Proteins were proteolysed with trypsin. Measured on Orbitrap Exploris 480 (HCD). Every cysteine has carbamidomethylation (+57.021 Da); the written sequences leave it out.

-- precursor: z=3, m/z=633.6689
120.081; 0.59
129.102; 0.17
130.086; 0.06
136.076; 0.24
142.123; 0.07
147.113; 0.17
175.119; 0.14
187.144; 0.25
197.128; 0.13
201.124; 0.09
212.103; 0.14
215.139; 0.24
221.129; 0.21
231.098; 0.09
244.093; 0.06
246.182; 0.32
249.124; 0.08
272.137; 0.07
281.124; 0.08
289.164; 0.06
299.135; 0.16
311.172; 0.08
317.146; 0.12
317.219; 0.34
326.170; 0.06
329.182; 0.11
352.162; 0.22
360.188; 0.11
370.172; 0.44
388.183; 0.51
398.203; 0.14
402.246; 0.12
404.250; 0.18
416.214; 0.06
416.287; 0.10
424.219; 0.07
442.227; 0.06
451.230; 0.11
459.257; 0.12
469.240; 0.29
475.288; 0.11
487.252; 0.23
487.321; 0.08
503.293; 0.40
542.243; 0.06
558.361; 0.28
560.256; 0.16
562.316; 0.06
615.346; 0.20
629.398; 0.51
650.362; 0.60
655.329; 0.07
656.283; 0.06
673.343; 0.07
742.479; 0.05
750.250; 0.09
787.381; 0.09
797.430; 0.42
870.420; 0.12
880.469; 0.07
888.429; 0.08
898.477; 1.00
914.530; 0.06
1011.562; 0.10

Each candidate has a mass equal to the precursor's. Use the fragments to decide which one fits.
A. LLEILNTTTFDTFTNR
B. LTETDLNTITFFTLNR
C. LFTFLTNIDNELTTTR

Option B, LTETDLNTITFFTLNR. The matched b and y ions number 2 for A, 13 for B and 1 for C.

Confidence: almost certain
Interpreted peaks: 120.081 (Imm-F), 175.119 (y1), 187.144 (a2), 197.128 (b2-H2O), 215.139 (b2), 221.129 (int. TF-CO), 231.098 (int. TE), 249.124 (int. TF), 272.137 (y2-NH3), 289.164 (y2), 311.172 (int. LNT-H2O), 326.170 (b3-H2O), 329.182 (int. LNT), 402.246 (y3), 503.293 (y4), 542.243 (b5-H2O), 560.256 (b5), 650.362 (y5), 655.329 (b6-H2O), 673.343 (b6), 787.381 (b7), 797.430 (y6), 870.420 (b8-H2O), 880.469 (y7-H2O), 888.429 (b8), 898.477 (y7), 1011.562 (y8)